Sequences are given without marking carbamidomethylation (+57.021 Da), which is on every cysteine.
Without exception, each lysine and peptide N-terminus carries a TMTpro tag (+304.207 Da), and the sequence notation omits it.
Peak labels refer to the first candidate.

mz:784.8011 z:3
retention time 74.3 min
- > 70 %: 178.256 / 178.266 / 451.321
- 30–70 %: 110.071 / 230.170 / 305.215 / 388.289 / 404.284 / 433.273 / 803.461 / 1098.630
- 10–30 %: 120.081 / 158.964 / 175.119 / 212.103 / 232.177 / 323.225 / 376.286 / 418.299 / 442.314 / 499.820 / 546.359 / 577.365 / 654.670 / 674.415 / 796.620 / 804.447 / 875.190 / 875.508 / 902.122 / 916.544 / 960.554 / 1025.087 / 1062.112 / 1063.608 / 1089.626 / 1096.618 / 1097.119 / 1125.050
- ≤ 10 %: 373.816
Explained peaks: F immonium = 120.081, tag ion = 305.215, b(1) = 433.273, y(2)++ = 442.314, y(1) = 451.321, b(2) = 546.359, b(3) = 674.415, b(4) = 803.461, b(5) = 916.544, y(10)++ = 960.554, b(6) = 1063.608
ID: QLQEIFENYKK
Conf.: 99%
Lower-ranked matches: none
Theoretical neutral mass: 2351.3671 Da | Backbone bonds with an ion: 8 of 10 | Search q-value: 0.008 | Species: Mus musculus | Observed mass: 2351.381 Da | Residues the ladder does not order: E7-Y9

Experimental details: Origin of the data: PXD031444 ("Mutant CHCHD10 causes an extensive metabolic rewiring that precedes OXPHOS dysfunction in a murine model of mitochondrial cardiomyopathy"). Taxonomy: Mus musculus. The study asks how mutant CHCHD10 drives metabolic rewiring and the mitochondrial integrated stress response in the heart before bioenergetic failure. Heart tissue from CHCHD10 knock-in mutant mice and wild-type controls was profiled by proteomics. The sample: material: heart. Digestion of the proteins employed trypsin. The instrument in this experiment was Orbitrap Fusion Lumos; ions were fragmented by HCD.